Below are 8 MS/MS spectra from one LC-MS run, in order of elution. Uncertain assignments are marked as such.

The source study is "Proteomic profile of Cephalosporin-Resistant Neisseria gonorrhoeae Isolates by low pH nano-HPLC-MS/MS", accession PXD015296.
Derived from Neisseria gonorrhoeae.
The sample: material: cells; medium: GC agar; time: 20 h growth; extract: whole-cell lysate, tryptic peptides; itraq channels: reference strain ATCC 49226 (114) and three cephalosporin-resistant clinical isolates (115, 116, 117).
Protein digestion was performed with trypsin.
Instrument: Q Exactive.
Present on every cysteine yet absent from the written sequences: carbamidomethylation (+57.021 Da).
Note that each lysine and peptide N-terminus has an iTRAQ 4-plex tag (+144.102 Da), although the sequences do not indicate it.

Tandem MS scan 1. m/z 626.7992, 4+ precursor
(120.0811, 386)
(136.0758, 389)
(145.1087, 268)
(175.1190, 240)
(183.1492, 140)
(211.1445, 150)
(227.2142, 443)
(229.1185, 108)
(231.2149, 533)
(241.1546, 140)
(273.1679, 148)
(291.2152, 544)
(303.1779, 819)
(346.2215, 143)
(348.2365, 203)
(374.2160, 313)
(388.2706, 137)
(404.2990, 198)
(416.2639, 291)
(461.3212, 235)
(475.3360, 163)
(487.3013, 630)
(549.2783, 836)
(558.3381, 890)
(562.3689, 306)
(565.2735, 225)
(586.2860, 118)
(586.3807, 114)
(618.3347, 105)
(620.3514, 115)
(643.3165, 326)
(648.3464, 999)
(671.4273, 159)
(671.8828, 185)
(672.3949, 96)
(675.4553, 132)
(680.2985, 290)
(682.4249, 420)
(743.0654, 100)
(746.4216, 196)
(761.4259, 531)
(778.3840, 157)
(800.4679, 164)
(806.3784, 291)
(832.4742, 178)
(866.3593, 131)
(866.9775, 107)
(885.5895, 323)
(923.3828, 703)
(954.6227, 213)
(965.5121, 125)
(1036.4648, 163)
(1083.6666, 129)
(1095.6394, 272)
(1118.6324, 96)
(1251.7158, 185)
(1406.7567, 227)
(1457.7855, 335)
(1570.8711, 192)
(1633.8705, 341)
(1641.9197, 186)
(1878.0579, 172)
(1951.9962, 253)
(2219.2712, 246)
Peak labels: 175.1190 is y1+ +R, 303.1779 is y2+ +Q, 565.2735 is y4+ +FD, 680.2985 is y5+ +D, 866.3593 is y7+ +GE, 923.3828 is y8+ +G, 1036.4648 is y9+ +L, 273.1679 is b1+ +Q, 549.2783 is b3+ +FE, 648.3464 is b4+ +V, 761.4259 is b5+ +L, 832.4742 is b6+ +A, 620.3514 is a4+, 120.0811 is F immonium, 145.1087 is whole tag
Ranking:
1) QFEVLATN(+0.98)GDTFLGGEDFDQR (85%)
2) QFEVLATNGDTFLGGEDFDQR isolated at M+1 (5%)
A deamidated peptide is hard to tell from a heavier isotope of the unmodified one.
Mods: deamidation on N8 | Molecular formula: C107[13C]3H162N27[15N]O39 | Error: +2.1 ppm | Precursor neutral mass: 2503.168 Da

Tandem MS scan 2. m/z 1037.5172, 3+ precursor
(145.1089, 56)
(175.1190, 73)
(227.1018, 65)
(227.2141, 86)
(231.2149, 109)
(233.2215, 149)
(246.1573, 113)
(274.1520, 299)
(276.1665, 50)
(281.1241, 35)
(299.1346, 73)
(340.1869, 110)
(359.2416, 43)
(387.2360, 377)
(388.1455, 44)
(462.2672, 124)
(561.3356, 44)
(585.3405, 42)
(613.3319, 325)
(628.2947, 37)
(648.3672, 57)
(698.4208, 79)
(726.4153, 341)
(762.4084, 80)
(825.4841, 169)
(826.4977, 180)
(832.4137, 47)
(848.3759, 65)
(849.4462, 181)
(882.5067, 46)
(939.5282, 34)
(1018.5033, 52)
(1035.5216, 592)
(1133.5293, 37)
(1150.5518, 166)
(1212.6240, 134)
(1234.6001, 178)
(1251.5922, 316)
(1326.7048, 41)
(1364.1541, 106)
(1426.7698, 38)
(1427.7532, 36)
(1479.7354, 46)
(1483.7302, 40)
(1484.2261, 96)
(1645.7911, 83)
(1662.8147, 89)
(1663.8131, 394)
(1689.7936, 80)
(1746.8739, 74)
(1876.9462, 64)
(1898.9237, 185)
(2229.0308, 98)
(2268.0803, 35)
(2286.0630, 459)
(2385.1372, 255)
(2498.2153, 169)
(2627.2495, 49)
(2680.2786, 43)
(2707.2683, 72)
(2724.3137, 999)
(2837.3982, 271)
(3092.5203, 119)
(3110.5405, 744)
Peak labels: 175.1190 is y1+ +R, 276.1665 is y2+ +T, 462.2672 is y4+ +SV, 561.3356 is y5+ +V, 648.3672 is y6+ +S, 762.4084 is y7+ +N, 849.4462 is y8+ +S, 1035.5216 is y9+ +W, 1150.5518 is y10+ +D, 1251.5922 is y11+ +T, 1662.8147 is y15+, 1876.9462 is y17+ +LT, 2229.0308 is y21+, 2286.0630 is y22+ +G, 2385.1372 is y23+ +V, 2498.2153 is y24+ +L, 2627.2495 is y25+ +E, 2724.3137 is y26+ +P, 2837.3982 is y27+ +L, 274.1520 is b1+ +E, 387.2360 is b2+ +L, 613.3319 is b4+ +PE, 726.4153 is b5+ +L, 825.4841 is b6+ +V, 882.5067 is b7+ +G, 939.5282 is b8+ +G, 1234.6001 is b11+ +SAD(+21.98), 1746.8739 is b16+, 832.4137 is y8-NH3+, 1018.5033 is y9-NH3+, 1133.5293 is y10-NH3+, 1645.7911 is y15-NH3+, 2707.2683 is y26-NH3+, 246.1573 is a1+, 359.2416 is a2+, 585.3405 is a4+, 698.4208 is a5+, 3110.5405 is precursor+, 227.1018 is int(PE), 281.1241 is int(PSN-H2O), 299.1346 is int(PSN), 340.1869 is int(LPE), 628.2947 is int(PSNLTD), 145.1089 is whole tag
Ranking:
1) ELPELVGGSADLTPSNLTDWSNSVSVTR + a sodium ion in place of a proton (+21.982 Da) (site open) (90%)
Precursor neutral mass: 3109.530 Da

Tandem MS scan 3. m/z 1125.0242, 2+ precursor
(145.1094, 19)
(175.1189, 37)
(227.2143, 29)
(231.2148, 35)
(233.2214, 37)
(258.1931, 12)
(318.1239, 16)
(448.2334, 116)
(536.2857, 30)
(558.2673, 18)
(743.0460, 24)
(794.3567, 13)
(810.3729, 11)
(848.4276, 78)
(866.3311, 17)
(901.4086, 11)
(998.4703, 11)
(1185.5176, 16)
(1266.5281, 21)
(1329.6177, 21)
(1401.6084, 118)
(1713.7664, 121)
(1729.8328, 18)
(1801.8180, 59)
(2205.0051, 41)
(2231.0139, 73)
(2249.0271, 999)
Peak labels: 175.1189 is y1+ +R, 448.2334 is y3+ +IC, 848.4276 is y7+, 1713.7664 is y14+, 258.1931 is b1+ +L, 536.2857 is b3+ +YD, 1401.6084 is b10+, 1801.8180 is b14+, 318.1239 is y2-NH3+, 2249.0271 is precursor+, 145.1094 is whole tag
Ranking:
1) LYDTYGFPYDLTADICR and a sodium ion in place of a proton (+21.982 Da), position not fixed by the fragments (40%)
2) anything else (60%)
Precursor neutral mass: 2248.034 Da

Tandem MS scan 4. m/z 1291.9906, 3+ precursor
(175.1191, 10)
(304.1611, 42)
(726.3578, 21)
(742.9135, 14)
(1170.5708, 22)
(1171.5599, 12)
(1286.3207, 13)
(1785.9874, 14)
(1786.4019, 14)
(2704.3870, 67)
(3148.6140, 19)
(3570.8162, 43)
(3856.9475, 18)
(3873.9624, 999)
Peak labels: 175.1191 is y1+ +R, 304.1611 is y2+ +E, 1170.5708 is y11+, 3148.6140 is y30+, 726.3578 is b5+, 2704.3870 is b24+, 3570.8162 is b33+, 1286.3207 is precursor-NH3+++, 3873.9624 is precursor+
Ranking:
1) YPLADNPTEAVIVATTRPETLLGDAAVAVNPEDER + a sodium ion in place of a proton (+21.982 Da) (site open) (40%)
2) anything else (60%)
Precursor neutral mass: 3872.950 Da

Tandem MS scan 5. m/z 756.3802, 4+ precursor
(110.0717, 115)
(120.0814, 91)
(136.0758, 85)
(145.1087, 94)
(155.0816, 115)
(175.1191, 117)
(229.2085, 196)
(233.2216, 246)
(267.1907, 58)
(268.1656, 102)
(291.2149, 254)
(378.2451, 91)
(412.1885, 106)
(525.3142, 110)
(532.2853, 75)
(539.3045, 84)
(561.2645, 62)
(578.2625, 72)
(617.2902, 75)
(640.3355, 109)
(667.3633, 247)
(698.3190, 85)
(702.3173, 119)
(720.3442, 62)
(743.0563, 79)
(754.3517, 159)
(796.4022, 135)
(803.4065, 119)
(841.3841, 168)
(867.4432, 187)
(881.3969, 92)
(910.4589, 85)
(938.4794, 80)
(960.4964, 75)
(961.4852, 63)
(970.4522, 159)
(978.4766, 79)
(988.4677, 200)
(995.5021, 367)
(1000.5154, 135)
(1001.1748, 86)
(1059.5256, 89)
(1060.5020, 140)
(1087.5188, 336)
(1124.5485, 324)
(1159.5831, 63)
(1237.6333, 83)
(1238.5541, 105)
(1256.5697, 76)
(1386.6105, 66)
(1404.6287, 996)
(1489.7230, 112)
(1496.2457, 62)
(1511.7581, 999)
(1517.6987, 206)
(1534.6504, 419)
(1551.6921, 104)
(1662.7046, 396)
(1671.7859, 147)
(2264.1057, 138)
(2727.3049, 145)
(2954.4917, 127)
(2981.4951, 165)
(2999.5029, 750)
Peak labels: 175.1191 is y1+ +R, 539.3045 is y5+, 667.3633 is y7+ +GA, 796.4022 is y8+ +E, 867.4432 is y9+ +A, 938.4794 is y10+ +A, 995.5021 is y11+ +G, 1124.5485 is y12+ +E, 1237.6333 is y13+ +I, 617.2902 is b4+, 754.3517 is b5+ +H, 841.3841 is b6+ +S, 1087.5188 is b8+ +FV, 1404.6287 is b11+ +MAD, 1517.6987 is b12+ +I, 1671.7859 is b14+ +PG, 978.4766 is y11-NH3+, 412.1885 is b6-H2O++, 970.4522 is b7-H2O+, 1386.6105 is b11-H2O+, 1059.5256 is a8+, 155.0816 is int(PG), 268.1656 is int(IPG), 110.0717 is H immonium, 120.0814 is F immonium, 145.1087 is whole tag
Ranking:
1) IDEN(+0.98)HSFVMADIPGLIEGAAEGAGLGHR isolated at M+1 (90%)
Mods: deamidation on N4 | Molecular formula: C128[13C]3H205N36[15N]O43S | Precursor neutral mass: 3021.492 Da (M+1 peak)

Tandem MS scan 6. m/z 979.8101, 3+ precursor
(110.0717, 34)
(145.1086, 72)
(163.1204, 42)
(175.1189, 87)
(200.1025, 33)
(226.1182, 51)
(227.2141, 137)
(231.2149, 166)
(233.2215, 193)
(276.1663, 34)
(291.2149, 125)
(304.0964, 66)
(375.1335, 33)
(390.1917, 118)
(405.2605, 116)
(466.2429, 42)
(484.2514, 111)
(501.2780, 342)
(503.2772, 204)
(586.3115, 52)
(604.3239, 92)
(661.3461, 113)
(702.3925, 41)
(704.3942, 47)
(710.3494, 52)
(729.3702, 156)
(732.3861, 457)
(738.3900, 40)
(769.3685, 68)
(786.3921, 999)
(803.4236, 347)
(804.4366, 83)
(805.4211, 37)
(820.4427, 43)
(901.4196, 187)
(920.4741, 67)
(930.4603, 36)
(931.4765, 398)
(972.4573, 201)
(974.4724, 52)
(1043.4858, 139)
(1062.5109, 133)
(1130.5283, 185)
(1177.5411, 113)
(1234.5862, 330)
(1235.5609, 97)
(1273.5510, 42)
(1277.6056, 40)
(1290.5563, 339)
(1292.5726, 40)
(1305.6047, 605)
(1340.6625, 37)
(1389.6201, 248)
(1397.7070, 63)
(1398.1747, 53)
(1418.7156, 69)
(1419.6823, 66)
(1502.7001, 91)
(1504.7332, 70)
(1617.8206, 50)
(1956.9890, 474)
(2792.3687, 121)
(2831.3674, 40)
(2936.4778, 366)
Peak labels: 175.1189 is y1+ +R, 276.1663 is y2+ +T, 501.2780 is y4+ +PQ, 729.3702 is y6+ +PM, 786.3921 is y7+ +G, 901.4196 is y8+ +D, 972.4573 is y9+ +A, 1043.4858 is y10+ +A, 1130.5283 is y11+ +S, 1290.5563 is y12+ +C, 1389.6201 is y13+ +V, 1502.7001 is y14+ +L, 390.1917 is b2+ +NM, 503.2772 is b3+ +I, 604.3239 is b4+ +T, 661.3461 is b5+ +G, 732.3861 is b6+ +A, 803.4236 is b7+ +A, 931.4765 is b8+ +Q, 484.2514 is y4-NH3+, 769.3685 is y7-NH3+, 586.3115 is b4-H2O+, 200.1025 is int(AQ), 226.1182 is int(PQ), 145.1086 is whole tag
Ranking:
1) NMITGAAQM(+15.99)DGAILVCSAADGPMPQTR isolated at M+1 (90%)
Mods: oxidation on M9 | Molecular formula: C117[13C]3H202N35[15N]O41S4 | Precursor neutral mass: 2936.408 Da (M+1 peak)

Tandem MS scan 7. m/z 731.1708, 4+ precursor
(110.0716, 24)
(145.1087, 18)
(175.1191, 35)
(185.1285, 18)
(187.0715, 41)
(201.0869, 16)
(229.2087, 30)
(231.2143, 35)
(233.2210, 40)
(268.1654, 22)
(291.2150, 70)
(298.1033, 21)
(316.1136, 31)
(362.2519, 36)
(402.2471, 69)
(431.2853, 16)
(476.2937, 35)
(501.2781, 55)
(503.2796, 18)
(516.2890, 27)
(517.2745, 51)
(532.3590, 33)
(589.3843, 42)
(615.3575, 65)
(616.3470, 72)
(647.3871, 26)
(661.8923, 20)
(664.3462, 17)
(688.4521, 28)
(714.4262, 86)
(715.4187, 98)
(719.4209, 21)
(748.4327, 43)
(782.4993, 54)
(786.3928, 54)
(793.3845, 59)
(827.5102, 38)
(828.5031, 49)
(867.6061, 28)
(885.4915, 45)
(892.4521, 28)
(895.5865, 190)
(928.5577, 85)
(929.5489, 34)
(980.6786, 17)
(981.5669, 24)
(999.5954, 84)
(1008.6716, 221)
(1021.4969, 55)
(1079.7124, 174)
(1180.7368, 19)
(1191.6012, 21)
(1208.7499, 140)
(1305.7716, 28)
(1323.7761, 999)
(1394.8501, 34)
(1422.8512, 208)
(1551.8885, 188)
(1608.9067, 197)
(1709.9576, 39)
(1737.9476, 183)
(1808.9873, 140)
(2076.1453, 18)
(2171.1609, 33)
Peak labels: 175.1191 is y1+ +R, 402.2471 is y3+ +NI, 516.2890 is y4+ +N, 615.3575 is y5+ +V, 714.4262 is y6+ +V, 827.5102 is y7+ +L, 928.5577 is y8+ +T, 999.5954 is y9+ +A, 782.4993 is b6+, 895.5865 is b7+ +I, 1008.6716 is b8+ +I, 1079.7124 is b9+ +A, 1208.7499 is b10+ +E, 1323.7761 is b11+ +D, 1422.8512 is b12+ +V, 1551.8885 is b13+ +E, 1608.9067 is b14+ +G, 1737.9476 is b15+ +E, 1808.9873 is b16+ +A, 1305.7716 is b11-H2O+, 2076.1453 is b19-H2O+, 431.2853 is a3+, 980.6786 is a8+, 1394.8501 is a12+, 1709.9576 is a15+, 185.1285 is int(IA), 187.0715 is int(EG), 201.0869 is int(AE), 298.1033 is int(AED-H2O), 316.1136 is int(AED), 145.1087 is whole tag
Ranking:
1) ASRPLLIIAEDVEGEALATLVVNNIR isolated at M+1 (99%)
Mods: only the fixed ones | Molecular formula: C126[13C]3H222N35[15N]O40 | Precursor neutral mass: 2920.654 Da (M+1 peak)

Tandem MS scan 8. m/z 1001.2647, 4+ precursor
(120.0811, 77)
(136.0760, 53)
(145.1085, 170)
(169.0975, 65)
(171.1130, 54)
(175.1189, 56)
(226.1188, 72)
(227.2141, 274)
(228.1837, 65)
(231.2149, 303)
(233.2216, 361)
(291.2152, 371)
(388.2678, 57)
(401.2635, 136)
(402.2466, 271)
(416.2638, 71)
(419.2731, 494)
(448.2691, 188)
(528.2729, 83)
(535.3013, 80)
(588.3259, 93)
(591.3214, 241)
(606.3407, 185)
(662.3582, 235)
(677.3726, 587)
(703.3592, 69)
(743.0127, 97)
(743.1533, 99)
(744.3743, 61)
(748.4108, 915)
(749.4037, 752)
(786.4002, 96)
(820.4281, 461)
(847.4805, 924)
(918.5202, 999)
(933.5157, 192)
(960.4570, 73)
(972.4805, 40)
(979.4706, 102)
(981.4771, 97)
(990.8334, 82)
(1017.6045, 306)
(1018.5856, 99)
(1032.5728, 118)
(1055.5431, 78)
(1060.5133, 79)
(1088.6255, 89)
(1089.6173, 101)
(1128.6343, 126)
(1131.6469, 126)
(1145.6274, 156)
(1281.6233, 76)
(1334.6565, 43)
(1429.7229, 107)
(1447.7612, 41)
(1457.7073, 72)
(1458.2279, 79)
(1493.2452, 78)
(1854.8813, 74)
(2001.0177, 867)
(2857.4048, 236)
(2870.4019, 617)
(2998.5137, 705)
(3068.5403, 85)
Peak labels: 291.2152 is y1+ +K, 419.2731 is y2+ +Q, 591.3214 is y4+ +GD, 662.3582 is y5+ +A, 749.4037 is y6+ +S, 820.4281 is y7+ +A, 933.5157 is y8+ +L, 1032.5728 is y9+ +V, 1131.6469 is y10+ +V, 2857.4048 is y26+, 1457.7073 is y27++ +G, 1493.2452 is y28++ +A, 448.2691 is b3+ +FGV, 535.3013 is b4+ +S, 606.3407 is b5+ +A, 677.3726 is b6+ +A, 748.4108 is b7+ +A, 847.4805 is b8+ +V, 918.5202 is b9+ +A, 1088.6255 is b11+ +VA, 1145.6274 is b12+ +G, 401.2635 is y2-H2O+, 402.2466 is y2-NH3+, 588.3259 is b5-H2O+, 169.0975 is int(PA), 171.1130 is int(AV), 226.1188 is int(AGP), 120.0811 is F immonium, 145.1085 is whole tag
Ranking:
1) FGVSAAAVAVAGPAGAGAADAEEKTEFDVVLASAGDQK plus a sodium ion in place of a proton (+21.982 Da), site not determined (90%)
Precursor neutral mass: 4001.030 Da